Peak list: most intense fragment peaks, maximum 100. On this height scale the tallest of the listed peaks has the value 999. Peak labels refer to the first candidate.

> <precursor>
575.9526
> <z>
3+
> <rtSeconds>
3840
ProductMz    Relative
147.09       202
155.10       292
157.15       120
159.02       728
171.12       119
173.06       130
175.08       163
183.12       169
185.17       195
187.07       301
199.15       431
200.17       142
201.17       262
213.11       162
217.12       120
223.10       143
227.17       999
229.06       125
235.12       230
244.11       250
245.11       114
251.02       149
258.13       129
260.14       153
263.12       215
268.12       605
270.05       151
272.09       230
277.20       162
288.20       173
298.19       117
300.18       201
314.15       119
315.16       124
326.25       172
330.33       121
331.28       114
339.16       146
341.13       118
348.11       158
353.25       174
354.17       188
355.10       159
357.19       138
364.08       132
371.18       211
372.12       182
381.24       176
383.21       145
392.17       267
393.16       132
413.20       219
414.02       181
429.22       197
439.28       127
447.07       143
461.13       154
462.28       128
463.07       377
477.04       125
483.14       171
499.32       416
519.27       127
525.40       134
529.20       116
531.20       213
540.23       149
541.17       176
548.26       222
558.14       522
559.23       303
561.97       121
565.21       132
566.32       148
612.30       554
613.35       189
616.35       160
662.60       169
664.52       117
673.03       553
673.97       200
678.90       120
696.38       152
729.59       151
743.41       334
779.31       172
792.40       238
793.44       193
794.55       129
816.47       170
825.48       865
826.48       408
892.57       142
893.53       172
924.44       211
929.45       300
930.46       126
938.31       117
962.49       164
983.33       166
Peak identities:
159.02,Imm-W
175.08,y1+
223.10,a2+
251.02,b2+
272.09,y2+
354.17,b3+ or y3-NH3+
371.18,y3+
499.32,y4+
558.14,b9++
565.21,b5+
612.30,y5+
613.35,y5+ isotope
743.41,y6+
929.45,y7+
930.46,y7+ isotope
983.33,b8+
Match: IHCPNMTWMIQVPR
Probability correct: 99%
Modifications: none
Elemental formula: C76H120N22O18S3
Theoretical neutral mass: 1724.8313 Da
Mass error: +2.7 ppm
Share of listed intensity explained: 21%
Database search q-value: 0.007
Taxon: Homo sapiens
Residues whose order the peaks leave open: I1-H2, C3-N5, M6-T7

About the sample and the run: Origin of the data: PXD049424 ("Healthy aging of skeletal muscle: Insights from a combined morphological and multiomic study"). The sample comes from Homo sapiens. Cryosections lysed in SDS buffer with sonication, reduced (TCEP), alkylated (IAA), S-Trap trypsin digestion; nano-LC C18 120 min gradient, DIA acquisition on Orbitrap with iRT standards; MaxQuant library-based LFQ. Sample details: material: skeletal muscle biopsy; clinical group: healthy (no neuromuscular disorder); extract: whole tissue protein lysate, tryptic digest. The proteins had been digested by trypsin. Fragmentation by HCD; spectra measured on Orbitrap Fusion Lumos. Fragment masses are of low resolution, good to about 0.5 m/z.